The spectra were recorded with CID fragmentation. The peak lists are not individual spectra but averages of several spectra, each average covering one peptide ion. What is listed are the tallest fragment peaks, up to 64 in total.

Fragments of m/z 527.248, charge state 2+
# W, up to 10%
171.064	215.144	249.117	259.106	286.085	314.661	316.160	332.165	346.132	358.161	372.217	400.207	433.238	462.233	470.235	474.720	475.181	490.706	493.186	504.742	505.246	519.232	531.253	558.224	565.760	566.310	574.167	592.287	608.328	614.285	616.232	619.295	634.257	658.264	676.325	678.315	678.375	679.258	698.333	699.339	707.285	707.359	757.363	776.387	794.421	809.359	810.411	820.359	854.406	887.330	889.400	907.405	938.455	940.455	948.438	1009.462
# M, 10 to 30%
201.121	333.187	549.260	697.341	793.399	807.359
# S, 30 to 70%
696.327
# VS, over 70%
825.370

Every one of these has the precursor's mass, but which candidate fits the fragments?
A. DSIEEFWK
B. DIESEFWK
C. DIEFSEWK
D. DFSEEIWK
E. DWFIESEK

C, namely DIEFSEWK. Matches (b and y ions) = 4 for A, 6 for B, 8 for C, 3 for D and 2 for E.

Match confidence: 0.99
Peak labels: [(201.121, "a2"), (316.160, "y2-NH3"), (333.187, "y2"), (358.161, "b3"), (462.233, "y3"), (493.186, "int. EFSE"), (531.253, "y4-H2O"), (549.260, "y4"), (678.315, "y5-H2O"), (696.327, "y5"), (697.341, "y5 isotope"), (698.333, "y5 2nd isotope"), (807.359, "y6-H2O"), (825.370, "y6"), (907.405, "b7"), (938.455, "y7")]